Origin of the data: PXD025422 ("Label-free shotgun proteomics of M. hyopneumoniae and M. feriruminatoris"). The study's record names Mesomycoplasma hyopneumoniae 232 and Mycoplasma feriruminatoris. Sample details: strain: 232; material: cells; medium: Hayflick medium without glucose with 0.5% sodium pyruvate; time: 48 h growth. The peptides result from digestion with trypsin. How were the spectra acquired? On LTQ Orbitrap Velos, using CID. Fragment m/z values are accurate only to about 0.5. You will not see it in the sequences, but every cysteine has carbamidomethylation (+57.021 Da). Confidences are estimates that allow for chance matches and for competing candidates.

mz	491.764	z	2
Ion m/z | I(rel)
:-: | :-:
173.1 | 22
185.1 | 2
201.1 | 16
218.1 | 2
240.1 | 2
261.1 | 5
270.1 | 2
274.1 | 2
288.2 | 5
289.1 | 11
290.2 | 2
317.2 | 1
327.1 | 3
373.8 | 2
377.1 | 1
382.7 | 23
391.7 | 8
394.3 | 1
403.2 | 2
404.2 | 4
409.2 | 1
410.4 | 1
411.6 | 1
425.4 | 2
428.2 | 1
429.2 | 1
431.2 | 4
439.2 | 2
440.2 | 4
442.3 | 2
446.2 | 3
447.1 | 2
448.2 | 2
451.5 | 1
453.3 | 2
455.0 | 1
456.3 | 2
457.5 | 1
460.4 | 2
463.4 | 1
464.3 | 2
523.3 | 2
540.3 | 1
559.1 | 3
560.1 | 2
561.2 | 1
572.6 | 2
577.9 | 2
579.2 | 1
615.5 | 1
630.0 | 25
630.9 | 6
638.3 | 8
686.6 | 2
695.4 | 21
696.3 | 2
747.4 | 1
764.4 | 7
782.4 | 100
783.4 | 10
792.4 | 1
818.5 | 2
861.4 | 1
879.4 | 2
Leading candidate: SLSGFSSVAK - 99%
Formula: C43H71N11O15 | Cleavages seen: 6 of 9 | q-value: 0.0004 | Source protein: P110 membrane protein (p110, Q600G1) | Measured neutral mass: 981.513 Da | Specificity: one end was not made by the enzyme
Interpreted peaks: 218.1 is y2; 404.2 is y4; 638.3 is y6; 695.4 is y7; 782.4 is y8; 391.7 is y8++; 448.2 is y9++; 201.1 is b2; 288.2 is b3; 764.4 is y8-H2O; 382.7 is y8-H2O++; 439.2 is y9-H2O++; 327.1 is b4-H2O; 818.5 is b9-H2O; 173.1 is a2; 696.3 is y7 iso1; 783.4 is y8 iso1